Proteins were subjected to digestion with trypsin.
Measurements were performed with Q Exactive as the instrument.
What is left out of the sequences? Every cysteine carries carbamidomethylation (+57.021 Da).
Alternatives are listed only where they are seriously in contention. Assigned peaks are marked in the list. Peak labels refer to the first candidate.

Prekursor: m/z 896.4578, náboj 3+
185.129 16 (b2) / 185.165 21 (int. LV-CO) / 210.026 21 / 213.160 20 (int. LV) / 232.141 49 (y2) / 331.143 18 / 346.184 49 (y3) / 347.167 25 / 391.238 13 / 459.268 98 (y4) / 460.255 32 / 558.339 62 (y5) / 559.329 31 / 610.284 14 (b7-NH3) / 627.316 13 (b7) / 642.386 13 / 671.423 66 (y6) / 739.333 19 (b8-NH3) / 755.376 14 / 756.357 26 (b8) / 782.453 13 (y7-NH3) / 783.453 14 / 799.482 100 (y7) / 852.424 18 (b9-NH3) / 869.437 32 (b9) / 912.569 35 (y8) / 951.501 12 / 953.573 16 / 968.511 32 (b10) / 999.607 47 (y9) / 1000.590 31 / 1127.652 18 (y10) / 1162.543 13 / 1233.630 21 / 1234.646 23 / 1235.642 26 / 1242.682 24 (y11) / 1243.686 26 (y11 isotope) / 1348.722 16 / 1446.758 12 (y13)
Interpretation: IAEANGAELVGTDGFDQSIQLVLNGR
Estimated confidence: 99%
Mods: none
Bonds covered: 16 of 25
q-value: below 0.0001
Order not fixed by the main ion series: I1-A2, E3-A7, G11-D13, G14-F15, G25-R26